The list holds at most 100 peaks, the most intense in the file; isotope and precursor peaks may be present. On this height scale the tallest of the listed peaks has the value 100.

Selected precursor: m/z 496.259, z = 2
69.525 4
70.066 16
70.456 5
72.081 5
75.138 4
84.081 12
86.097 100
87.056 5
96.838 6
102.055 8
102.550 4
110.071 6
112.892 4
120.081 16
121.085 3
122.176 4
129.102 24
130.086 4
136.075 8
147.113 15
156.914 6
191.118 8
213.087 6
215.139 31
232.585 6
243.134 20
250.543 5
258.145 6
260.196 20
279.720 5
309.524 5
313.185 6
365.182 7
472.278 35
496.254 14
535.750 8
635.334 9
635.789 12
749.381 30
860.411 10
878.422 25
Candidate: IENYPDIK (99%)
Bonds covered: 6 of 7; Precursor neutral mass: 990.503 Da; Order not shown by the fragments: P5-D6
Marked peaks: 147.113 y1 +K, 260.196 y2 +I, 472.278 y4 +PD, 635.334 y5 +Y, 749.381 y6 +N, 878.422 y7 +E, 243.134 b2 +IE, 129.102 y1-H2O, 130.086 y1-NH3, 860.411 y7-H2O, 215.139 a2, 496.254 prec 2+, 213.087 internal PD, 70.066 P immonium, 84.081 K-NH3 immonium, 86.097 L/I immonium, 87.056 N immonium, 102.055 E immonium, 136.075 Y immonium

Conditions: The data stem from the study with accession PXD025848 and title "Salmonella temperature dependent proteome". Source species: Salmonella enterica subsp. enterica serovar Typhimurium str. 14028S. Sample details: strain: 14028s (NCTC 12023); genotype: wild type; material: whole cell lysate; treatment: growth temperature 20 °C; medium: LB medium. Cleavage enzyme: trypsin. Instrument = Q Exactive.